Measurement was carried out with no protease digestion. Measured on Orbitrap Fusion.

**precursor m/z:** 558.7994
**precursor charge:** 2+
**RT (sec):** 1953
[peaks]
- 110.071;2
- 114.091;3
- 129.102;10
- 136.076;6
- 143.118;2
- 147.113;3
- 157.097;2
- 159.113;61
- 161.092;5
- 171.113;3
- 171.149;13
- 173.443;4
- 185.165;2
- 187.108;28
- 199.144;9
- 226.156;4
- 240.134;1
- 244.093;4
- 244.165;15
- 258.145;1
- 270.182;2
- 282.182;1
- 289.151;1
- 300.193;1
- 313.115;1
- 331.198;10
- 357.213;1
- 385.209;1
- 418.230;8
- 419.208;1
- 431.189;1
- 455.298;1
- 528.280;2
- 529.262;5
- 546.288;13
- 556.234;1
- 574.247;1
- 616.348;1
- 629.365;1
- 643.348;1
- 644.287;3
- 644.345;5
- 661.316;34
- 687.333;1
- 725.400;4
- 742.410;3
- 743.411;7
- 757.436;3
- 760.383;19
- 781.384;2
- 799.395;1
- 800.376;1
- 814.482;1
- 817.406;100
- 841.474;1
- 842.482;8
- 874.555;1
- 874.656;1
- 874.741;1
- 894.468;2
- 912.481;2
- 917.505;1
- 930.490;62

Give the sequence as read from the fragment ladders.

Precursor m/z = 558.7994, charge = 2+, neutral mass = 1115.584 Da.

For the y series, read from the C-terminus and start from water plus a proton (19.018):
y1 147.113: +128.095 = K
y2 244.165: +97.052 = P
y3 331.198: +87.033 = S
y4 418.230: +87.032 = S
y5 546.288: +128.058 = Q
y6 661.316: +115.028 = D
y7 760.383: +99.067 = V
y8 817.406: +57.023 = G
y9 930.490: +113.084 = L/I
Subtract the last y ion from the whole peptide (MH+): 186.10 = possibly S + V

Reading the b ions from the N-terminus, with a proton (1.007) as the start:
b2 187.108: +186.101 = possibly S + V
b3 300.193: +113.085 = L/I
b4 357.213: +57.020 = G

Putting the steps together: [gap 186.101]LGVDQSSPK. This is not a full sequence. Leu and Ile weigh the same, so both are written L.

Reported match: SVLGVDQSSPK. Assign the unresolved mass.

186.101 Da is SV, whose residues add up to 186.100.
Its calculated mass is 1115.582 Da, and the precursor gives 1115.584.

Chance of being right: 0.99
Peaks accounted for:
* 147.113 = y1
* 244.165 = y2
* 331.198 = y3
* 418.230 = y4
* 546.288 = y5
* 661.316 = y6
* 760.383 = y7
* 817.406 = y8
* 930.490 = y9
* 187.108 = b2
* 300.193 = b3
* 357.213 = b4
* 129.102 = y1-H2O
* 226.156 = y2-H2O
* 528.280 = y5-H2O
* 529.262 = y5-NH3
* 644.287 = y6-NH3
* 799.395 = y8-H2O
* 800.376 = y8-NH3
* 912.481 = y9-H2O
* 282.182 = b3-H2O
* 159.113 = a2
* 143.118 = int(LG-CO)
* 157.097 = int(GV)
* 171.113 = int(LG)
* 244.093 = int(DQ)
* 270.182 = int(VLG)
* 385.209 = int(LGVD)